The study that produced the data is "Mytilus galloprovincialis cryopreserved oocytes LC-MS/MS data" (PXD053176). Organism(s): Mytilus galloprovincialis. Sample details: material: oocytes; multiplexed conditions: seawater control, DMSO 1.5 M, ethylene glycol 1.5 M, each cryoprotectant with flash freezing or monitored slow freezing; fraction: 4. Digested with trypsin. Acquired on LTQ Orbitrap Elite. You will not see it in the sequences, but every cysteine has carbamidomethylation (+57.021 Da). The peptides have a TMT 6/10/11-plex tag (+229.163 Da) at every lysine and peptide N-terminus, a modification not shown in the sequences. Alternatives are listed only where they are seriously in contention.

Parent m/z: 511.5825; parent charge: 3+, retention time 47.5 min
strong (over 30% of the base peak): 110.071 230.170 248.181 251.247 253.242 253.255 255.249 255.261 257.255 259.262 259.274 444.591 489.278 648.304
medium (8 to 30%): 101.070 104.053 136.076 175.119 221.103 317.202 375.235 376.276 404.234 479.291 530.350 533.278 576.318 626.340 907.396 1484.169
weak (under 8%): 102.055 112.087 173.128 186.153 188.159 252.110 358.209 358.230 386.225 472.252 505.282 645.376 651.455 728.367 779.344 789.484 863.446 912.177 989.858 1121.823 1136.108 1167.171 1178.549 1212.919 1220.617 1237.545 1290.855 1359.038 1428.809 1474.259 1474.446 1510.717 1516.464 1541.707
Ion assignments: 648.304 (b4), 110.071 (imm(H)), 230.170 (whole tag), 489.278 (y4), 175.119 (y1), 533.278 (b3), 626.340 (y5), 104.053 (imm(M)), 907.396 (b6), 375.235 (y3), 101.070 (imm(Q)), 404.234 (b2), 317.202 (b1), 779.344 (b5), 472.252 (y4-NH3), 102.055 (imm(E)), 505.282 (a3), 386.225 (b2-H2O), 358.209 (y3-NH3), 112.087 (imm(R-NH3))
Top candidate: SSEDMQHNSLR - very strong
Calculated monoisotopic mass: 1531.7252 Da; Precursor mass error: +0.3 ppm; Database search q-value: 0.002; Protein match: ZP domain-containing protein (MGAL_10B011362, A0A8B6EEC2); Position in protein: 436-446; Taxon: Mytilus galloprovincialis; Measured neutral mass: 1531.726 Da